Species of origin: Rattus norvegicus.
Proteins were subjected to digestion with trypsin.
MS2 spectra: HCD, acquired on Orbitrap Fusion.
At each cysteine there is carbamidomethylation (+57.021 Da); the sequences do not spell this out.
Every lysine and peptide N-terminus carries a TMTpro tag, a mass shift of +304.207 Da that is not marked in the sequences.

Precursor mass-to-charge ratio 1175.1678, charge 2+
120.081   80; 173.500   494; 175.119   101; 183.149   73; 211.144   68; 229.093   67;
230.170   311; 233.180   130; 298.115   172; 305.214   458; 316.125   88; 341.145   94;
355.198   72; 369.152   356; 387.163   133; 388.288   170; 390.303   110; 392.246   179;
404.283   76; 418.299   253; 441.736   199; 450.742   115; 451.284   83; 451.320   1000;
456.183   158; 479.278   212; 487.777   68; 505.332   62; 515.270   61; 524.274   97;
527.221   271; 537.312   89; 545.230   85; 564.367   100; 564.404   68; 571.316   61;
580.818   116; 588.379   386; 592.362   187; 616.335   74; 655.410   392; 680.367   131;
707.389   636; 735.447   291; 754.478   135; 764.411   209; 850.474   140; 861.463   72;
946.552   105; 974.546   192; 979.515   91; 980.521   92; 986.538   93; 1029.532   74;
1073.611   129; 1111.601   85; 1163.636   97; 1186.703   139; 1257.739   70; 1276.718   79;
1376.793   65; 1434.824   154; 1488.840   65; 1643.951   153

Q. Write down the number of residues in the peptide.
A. It has 16 residues.

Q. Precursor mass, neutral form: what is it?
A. The calculation (m/z − 1.00728) × 2 returns 2348.321 Da.

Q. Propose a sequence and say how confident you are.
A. SSLDGPIVLAIEDFHK, near certain

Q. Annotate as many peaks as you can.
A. 120.081 is Imm-F | 183.149 is int. PI-CO | 211.144 is int. PI | 305.214 is intact tag | 392.246 is b1 | 451.284 is a2 | 451.320 is y1 | 479.278 is b2 | 564.367 is a3 | 588.379 is y2 | 592.362 is b3 | 707.389 is b4 | 735.447 is y3 | 764.411 is b5 | 850.474 is y4 | 861.463 is b6 | 946.552 is a7 | 974.546 is b7 | 979.515 is y5 | 980.521 is y5 isotope | 1073.611 is b8 | 1163.636 is y7 | 1186.703 is b9 | 1257.739 is b10 | 1276.718 is y8

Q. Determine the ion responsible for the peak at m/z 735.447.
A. For m/z 735.447, the assignment is y3: the last 3 residues (FHK), charge 1+.

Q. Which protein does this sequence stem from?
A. Cytoplasmic FMR1-interacting protein (Cyfip2, A0A0G2JT63), residues 606 to 621.

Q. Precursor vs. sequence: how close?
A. Referenced to the computed m/z of 1175.1691, the error is -1.1 ppm.